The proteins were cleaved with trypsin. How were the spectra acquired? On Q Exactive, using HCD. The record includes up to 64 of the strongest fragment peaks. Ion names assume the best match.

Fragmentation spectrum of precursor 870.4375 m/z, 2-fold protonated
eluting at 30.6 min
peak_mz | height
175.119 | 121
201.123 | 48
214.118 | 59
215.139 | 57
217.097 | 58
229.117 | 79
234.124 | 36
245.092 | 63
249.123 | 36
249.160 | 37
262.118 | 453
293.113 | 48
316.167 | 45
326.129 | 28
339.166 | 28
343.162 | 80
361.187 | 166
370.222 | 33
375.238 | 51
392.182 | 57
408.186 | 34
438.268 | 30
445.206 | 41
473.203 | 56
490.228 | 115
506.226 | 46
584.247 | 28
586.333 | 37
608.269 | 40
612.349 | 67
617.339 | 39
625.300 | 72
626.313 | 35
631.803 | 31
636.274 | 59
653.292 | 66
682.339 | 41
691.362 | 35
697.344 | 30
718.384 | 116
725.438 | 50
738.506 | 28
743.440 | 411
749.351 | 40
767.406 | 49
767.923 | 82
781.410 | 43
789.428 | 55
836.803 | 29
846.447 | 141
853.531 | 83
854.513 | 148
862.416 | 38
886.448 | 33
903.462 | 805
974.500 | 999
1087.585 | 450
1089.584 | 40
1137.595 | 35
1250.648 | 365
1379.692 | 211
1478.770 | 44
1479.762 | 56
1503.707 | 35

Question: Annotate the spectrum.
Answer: 175.119 is y1 | 201.123 is SI internal | 214.118 is NV internal | 229.117 is VE internal | 234.124 is a2 | 245.092 is b2-NH3 | 262.118 is b2 | 293.113 is EY internal | 343.162 is NVE internal | 361.187 is b3 | 375.238 is y3 | 392.182 is VEY internal | 473.203 is b4-NH3 | 490.228 is b4 | 506.226 is NVEY internal | 617.339 is y5 | 625.300 is a5 | 653.292 is b5 | 718.384 is y6 | 749.351 is b6-NH3 | 789.428 is y7 | 846.447 is y8 | 903.462 is y9 | 974.500 is y10 | 1087.585 is y11 | 1250.648 is y12 | 1379.692 is y13 | 1478.770 is y14 | 1479.762 is y14 13C

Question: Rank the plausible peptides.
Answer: FNVEYIAGGATQNSIR
Estimated probability: 0.99
Alternatives: none found

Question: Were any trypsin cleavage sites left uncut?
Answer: Missed sites: 0.

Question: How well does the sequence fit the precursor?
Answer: The error is -2.0 ppm, given a calculated m/z of 870.4392.

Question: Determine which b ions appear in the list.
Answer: b2, b3, b4 and b5.